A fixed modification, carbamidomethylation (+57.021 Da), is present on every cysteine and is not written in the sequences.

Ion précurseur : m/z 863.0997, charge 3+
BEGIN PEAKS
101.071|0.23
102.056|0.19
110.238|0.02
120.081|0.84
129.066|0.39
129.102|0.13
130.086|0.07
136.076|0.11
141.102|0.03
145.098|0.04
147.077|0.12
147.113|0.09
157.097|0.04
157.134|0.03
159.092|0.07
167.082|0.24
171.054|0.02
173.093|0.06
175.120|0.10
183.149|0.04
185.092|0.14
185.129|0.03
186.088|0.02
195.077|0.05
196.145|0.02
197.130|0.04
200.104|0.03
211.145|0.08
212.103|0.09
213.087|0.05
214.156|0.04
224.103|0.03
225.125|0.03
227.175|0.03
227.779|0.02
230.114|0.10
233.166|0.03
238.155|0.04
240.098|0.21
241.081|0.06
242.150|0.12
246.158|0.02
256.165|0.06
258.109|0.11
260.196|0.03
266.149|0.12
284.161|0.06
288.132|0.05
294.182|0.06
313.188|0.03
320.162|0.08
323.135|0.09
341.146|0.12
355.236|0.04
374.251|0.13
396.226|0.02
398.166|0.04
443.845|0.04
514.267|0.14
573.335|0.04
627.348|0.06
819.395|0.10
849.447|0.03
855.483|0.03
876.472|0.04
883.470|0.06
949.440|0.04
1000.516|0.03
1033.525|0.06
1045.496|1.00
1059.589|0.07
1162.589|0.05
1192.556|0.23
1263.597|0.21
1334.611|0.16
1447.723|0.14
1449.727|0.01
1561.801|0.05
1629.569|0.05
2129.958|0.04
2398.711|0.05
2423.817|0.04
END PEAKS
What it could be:
- EQPSVWTAGALLAAFPENSEDKAR (0.90)
Mass error: +2.3 ppm; Bond coverage: 10 of 23; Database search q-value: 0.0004; Source protein: Protein translocase subunit SecD (secD, A0AA87NUB8); Protein positions: 94-117; Neutral mass: 2586.277 Da; Stretches of unproven order: E1-Q2, P3-L11, P16-E17, N18-D21
Assignments: 101.071 = immonium Q | 102.056 = a1 | 120.081 = immonium F | 129.066 = int. AG | 145.098 = int. TA-CO | 157.097 = int. PS-CO | 157.134 = int. AL-CO | 159.092 = immonium W | 167.082 = int. PS-H2O | 173.093 = int. TA | 175.120 = y1 | 185.092 = int. PS | 185.129 = int. AL | 200.104 = int. AGA | 227.175 = int. LL | 230.114 = a2 | 240.098 = b2-H2O | 241.081 = b2-NH3 | 242.150 = int. GAL | 246.158 = y2 | 256.165 = int. LAA | 258.109 = b2 | 266.149 = int. PSV-H2O | 284.161 = int. PSV | 288.132 = int. WT | 313.188 = int. AGAL | 323.135 = int. PEN-H2O | 341.146 = int. PEN | 355.236 = int. GALL | 374.251 = y3 | 819.395 = y7 | 1045.496 = y9 | 1192.556 = y10 | 1263.597 = y11 | 1334.611 = y12 | 1447.723 = y13

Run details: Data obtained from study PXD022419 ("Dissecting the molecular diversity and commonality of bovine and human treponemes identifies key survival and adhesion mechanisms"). Sample details: material: cell pellet. Proteins were digested with trypsin. Acquisition instrument: Q Exactive.